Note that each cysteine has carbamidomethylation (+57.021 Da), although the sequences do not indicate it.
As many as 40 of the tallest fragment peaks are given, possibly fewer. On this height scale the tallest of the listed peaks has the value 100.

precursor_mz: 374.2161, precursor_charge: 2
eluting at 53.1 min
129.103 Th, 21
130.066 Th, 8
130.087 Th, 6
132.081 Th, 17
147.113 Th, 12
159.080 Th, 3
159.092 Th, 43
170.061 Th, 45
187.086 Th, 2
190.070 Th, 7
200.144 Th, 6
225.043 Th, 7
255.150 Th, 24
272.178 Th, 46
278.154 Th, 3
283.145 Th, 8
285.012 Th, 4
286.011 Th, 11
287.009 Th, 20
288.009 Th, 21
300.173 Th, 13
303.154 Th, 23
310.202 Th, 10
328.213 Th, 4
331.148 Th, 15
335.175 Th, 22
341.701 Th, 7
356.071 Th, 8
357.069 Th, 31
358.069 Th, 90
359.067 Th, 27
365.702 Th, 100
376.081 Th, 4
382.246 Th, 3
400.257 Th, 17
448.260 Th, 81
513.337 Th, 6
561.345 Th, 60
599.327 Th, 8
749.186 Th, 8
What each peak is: y1 147.113; y2 278.154; y3 335.175; y4 448.260; y5 561.345; b2 300.173; y1-H2O 129.103; y1-NH3 130.087; a2 272.178; p-NH3²⁺ 365.702; W immonium 159.092
Shortlist:
#1 WLLGMK	99%
Modifications: none; Elemental formula: C36H58N8O7S; Precursor error: +3.6 ppm; Bond coverage: 5 of 5; Measured neutral mass: 746.418 Da; Order not fixed by the main ion series: none

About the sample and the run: Species: Homo sapiens. The enzyme used for digestion was trypsin. Fragmented by HCD.